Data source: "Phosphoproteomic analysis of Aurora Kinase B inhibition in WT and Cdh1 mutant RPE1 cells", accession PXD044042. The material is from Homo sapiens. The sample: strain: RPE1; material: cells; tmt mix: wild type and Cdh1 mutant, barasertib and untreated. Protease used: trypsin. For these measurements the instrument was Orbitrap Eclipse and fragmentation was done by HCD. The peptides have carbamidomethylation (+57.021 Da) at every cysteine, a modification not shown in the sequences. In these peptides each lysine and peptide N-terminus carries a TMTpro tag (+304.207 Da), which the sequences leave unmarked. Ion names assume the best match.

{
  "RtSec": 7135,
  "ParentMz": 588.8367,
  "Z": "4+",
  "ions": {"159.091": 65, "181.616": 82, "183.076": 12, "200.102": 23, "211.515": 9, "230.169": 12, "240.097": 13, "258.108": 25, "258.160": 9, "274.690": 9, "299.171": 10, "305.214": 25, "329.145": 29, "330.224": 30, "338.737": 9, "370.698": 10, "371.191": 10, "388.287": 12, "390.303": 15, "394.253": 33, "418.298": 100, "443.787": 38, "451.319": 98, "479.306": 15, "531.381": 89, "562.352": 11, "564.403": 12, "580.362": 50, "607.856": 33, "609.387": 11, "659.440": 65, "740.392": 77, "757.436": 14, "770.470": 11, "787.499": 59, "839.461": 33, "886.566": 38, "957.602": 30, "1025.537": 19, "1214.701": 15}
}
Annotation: y1 +K 451.319 | y2 +E 580.362 | y3 +C 740.392 | y3^2+ 370.698 | y4 +V 839.461 | y5 +W 1025.537 | b1 +L 418.298 | b2 +I 531.381 | b3 +Q 659.440 | b4 +Q 787.499 | b5 +V 886.566 | b6 +A 957.602 | b8 +QE 1214.701 | y2-H2O 562.352 | b4-NH3 770.470 | a1 390.303 | int. AQ 200.102 | int. QE-H2O 240.097 | int. QE 258.108 | int. QVA 299.171 | int. AQE 329.145 | int. QEI 371.191 | W immonium 159.091 | cleaved tag 305.214
Assignment: LIQQVAQEIWVCEK
Probability correct: 99%
Alternatives: none
Modified residues: only the fixed ones | Molecular formula: C94[13C]14H176N22[15N]4O29S | Calculated monoisotopic mass: 2351.3168 Da | Precursor error: +0.4 ppm | Bond coverage: 12 of 13 | From protein: ATP-binding cassette sub-family F member 2 (ABCF2, Q9UG63) | Residues: 575-588 | Protein's organism: Homo sapiens | Measured neutral mass: 2351.318 Da